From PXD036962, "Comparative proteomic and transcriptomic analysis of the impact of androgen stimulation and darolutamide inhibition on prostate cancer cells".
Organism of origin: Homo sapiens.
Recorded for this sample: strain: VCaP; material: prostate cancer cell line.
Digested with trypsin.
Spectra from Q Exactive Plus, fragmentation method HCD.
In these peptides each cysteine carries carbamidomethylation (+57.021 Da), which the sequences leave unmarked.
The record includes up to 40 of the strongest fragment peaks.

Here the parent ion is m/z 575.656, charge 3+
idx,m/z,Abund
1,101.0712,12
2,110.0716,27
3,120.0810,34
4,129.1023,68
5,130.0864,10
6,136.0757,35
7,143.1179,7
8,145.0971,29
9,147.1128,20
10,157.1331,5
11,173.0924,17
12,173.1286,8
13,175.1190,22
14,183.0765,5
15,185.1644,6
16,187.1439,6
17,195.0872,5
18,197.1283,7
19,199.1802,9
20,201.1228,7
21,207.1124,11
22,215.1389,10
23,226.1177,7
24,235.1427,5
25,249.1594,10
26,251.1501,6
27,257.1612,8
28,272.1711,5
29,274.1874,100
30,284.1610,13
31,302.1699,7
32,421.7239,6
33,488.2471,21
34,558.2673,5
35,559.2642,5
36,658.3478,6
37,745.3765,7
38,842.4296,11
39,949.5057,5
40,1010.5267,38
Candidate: TASTLLKPAPSGLPSER [90%]
Elemental formula: C75H129N21O25; Calculated mass: 1723.9468 Da; Matched intensity: 28%; Bond coverage: 7 of 16; Source protein: Integrator complex subunit 1 (INTS1, Q8N201); Position in protein: 41-57; Protein's organism: Homo sapiens; Measured neutral mass: 1723.946 Da
Annotation: a2 = 145.0971 | b2 = 173.0924 | y1 = 175.1190 | int(STL-H2O) = 284.1610 | int(STL) = 302.1699 | y8^2+ = 421.7239 | y4 = 488.2471 | y6 = 658.3478 | y7 = 745.3765 | y8 = 842.4296 | y10 = 1010.5267